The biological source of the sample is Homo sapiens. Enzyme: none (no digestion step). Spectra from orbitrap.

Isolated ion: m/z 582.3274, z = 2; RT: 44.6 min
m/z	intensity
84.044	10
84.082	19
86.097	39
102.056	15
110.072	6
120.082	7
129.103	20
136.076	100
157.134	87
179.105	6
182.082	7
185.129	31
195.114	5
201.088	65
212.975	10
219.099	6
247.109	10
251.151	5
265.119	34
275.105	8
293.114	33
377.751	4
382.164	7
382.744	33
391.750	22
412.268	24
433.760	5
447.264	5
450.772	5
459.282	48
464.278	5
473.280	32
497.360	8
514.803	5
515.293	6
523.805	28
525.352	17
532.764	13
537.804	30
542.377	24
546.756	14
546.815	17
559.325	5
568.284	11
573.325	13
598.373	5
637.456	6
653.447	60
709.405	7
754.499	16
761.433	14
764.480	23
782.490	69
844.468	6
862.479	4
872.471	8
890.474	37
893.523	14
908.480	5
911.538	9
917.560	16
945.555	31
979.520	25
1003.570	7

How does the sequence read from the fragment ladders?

The neutral mass calculated from the precursor m/z 582.3274 and charge 2+ is 1162.640 Da.

The y series is read from the C-terminus and starts from water plus a proton (19.018):
y2 219.099: +200.081 = possibly A + E, or C + P
y3 382.164: +163.065 = Y
y ion 908.480: +526.316 = an unassigned stretch
y ion 979.520: +71.040 = A
Between the last y ion and the whole peptide (MH+): 184.13 = possibly A + L/I

From the N-terminus, the b series, with one proton (1.007) as its origin:
b2 185.129: +184.122 = possibly A + L/I
b4 412.268: +227.139 = possibly A + R, or L/I + N, or Q + V
b5 525.352: +113.084 = L/I
b6 653.447: +128.095 = K
b7 782.490: +129.043 = E
b8 945.555: +163.065 = Y
What is left from the last b ion to MH+ less water: 200.08 = possibly A + E

From b 412.268, y 908.480 and the neutral mass: 156.09 = R

These steps get as far as <gap 184.122>ARLKEY<gap 200.081>, leaving the gaps open. Any L could be I.

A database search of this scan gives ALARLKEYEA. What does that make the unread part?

The gap of 184.122 is AL, calculated 184.121.
The gap of 200.081 is EA, calculated 200.080.
The whole peptide comes to 1162.635 Da, against 1162.640 measured.

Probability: 99%
Peak assignments:
84.044  imm. E-H2O
84.082  imm. K-NH3
86.097  imm. L/I
102.056  imm. E
136.076  imm. Y
157.134  a2
185.129  b2
201.088  y2-H2O
219.099  y2
265.119  internal EY-CO
275.105  internal EY-H2O
293.114  internal EY
382.164  y3
382.744  b7-H2O(2+)
391.750  b7(2+)
412.268  b4
464.278  b8-H2O(2+)
473.280  b8(2+)
497.360  a5
525.352  b5
537.804  b9(2+)
546.815  y9(2+)
573.325  precursor-H2O(2+)
653.447  b6
754.499  a7
764.480  b7-H2O
782.490  b7
890.474  y7-H2O
908.480  y7
917.560  a8
945.555  b8
979.520  y8